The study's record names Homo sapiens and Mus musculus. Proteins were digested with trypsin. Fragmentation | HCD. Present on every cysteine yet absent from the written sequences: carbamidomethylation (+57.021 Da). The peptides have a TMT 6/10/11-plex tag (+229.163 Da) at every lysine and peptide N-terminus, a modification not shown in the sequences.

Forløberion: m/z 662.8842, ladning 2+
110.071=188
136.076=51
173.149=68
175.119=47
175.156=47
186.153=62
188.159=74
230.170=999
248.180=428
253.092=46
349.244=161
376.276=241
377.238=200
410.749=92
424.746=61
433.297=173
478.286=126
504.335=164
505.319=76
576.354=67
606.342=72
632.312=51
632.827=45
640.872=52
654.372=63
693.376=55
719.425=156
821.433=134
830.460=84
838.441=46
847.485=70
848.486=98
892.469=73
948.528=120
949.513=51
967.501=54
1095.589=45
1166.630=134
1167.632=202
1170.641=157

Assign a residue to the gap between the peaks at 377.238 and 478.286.
Spacing 101.048 -> threonine (T), residue mass 101.048.

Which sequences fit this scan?
FTQSQAGK (99%)

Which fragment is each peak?
230.170: cleaved tag, 349.244: a1, 376.276: y1, 377.238: b1, 433.297: y2, 478.286: b2, 504.335: y3, 606.342: b3, 654.372: prec-NH3(2+), 693.376: b4, 719.425: y5, 821.433: b5, 830.460: y6-NH3, 847.485: y6, 892.469: b6, 948.528: y7

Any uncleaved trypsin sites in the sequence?
The peptide contains none.

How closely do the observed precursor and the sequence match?
Calc. m/z 662.8849, error -1.1 ppm.

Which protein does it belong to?
Structural maintenance of chromosomes protein 2 (Smc2, Q8CG48, Mus musculus), residues 1171 to 1178.

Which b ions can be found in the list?
b1, b2, b3, b4, b5 and b6.